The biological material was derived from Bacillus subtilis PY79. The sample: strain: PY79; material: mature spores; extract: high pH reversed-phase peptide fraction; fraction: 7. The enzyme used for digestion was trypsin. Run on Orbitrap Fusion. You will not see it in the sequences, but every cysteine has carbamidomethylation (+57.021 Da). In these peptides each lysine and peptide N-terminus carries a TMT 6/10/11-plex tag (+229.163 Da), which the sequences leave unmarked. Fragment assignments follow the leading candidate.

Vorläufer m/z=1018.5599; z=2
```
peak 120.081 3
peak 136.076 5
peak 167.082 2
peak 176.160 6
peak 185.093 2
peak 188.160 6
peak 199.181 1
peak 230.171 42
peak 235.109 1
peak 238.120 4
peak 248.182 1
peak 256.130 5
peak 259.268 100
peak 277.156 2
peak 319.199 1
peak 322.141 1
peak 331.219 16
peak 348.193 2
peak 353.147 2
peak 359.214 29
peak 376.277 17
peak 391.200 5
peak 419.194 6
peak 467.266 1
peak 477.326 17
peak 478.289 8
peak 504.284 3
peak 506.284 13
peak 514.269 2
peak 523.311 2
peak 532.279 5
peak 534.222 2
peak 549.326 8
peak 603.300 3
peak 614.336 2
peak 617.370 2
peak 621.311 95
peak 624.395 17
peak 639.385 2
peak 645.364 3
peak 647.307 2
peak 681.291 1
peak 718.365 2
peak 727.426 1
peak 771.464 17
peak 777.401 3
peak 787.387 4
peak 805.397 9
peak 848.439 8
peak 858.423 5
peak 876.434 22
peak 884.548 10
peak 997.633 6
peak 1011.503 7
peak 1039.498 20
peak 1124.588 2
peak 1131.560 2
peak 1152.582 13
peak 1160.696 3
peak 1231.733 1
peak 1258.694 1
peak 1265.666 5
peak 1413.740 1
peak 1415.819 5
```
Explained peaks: y1 +K at 376.28, y2 +T at 477.33, y3 +F at 624.40, y4 +F at 771.46, y5 +L at 884.55, y6 +L at 997.63, y7 +Y at 1160.70, y8 +A at 1231.73, y10 +PS at 1415.82, b1 +E at 359.21, b2 +F at 506.28, b3 +D at 621.31, b4 +P at 718.37, b5 +S at 805.40, b6 +A at 876.43, b7 +Y at 1039.50, b8 +L at 1152.58, b9 +L at 1265.67, b3-H2O at 603.30, b5-H2O at 787.39, b6-H2O at 858.42, a1 at 331.22, a2 at 478.29, a5 at 777.40, a6 at 848.44, a7 at 1011.50, a8 at 1124.59, int PS-H2O at 167.08, int PS at 185.09, int AY at 235.11, int PSA-H2O at 238.12, int PSA at 256.13, int YL at 277.16, int SAY at 322.14, int AYL at 348.19, int PSAY at 419.19, int PSAYL at 532.28, int PSAYLL at 645.36, imm(F) at 120.08, imm(Y) at 136.08, intact tag at 230.17
Call: EFDPSAYLLFFTK
Conf.: very high
Elemental formula: C94[13C]8H148N16[15N]2O25; Cleavages seen: 12 of 12; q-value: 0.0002; Protein: DNA topoisomerase 4 subunit A (parC, Q45066); Observed mass: 2035.105 Da; Residues whose order the peaks leave open: none